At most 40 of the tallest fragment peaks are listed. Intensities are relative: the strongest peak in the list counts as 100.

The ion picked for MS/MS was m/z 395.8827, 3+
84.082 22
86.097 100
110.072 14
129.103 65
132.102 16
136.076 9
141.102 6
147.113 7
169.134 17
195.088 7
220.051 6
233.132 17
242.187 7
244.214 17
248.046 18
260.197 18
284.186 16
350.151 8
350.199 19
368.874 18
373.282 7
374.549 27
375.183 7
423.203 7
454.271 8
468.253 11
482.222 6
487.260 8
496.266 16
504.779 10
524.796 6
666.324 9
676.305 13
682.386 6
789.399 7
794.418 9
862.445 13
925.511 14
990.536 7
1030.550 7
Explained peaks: imm(L/I) 86.097; precursor-CH4SO³⁺ 374.549; imm(K-NH3) 84.082; y2 260.197; a2 233.132; y1 132.102; y5²⁺ 284.186; imm(H) 110.072; y8 925.511; b8-CH4SO 862.445; b6 676.305; y2-H2O 242.187; b9-CH4SO 990.536; y3 373.282; y6 682.386
Proposed sequence: M(ox)LDKDGHIKI
Assignment confidence: confident, 99%
Formula: C51H88N14O16S; Monoisotopic mass: 1184.6223 Da; Mass error: +3.3 ppm; Bond coverage: 7 of 9; Neutral mass: 1184.626 Da

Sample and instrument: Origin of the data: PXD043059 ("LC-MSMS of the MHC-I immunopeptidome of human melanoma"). The sample originates from Homo sapiens. The sample: extract: MHC class I immunoprecipitated peptides. No protease was used to prepare these peptides. Data acquired on orbitrap.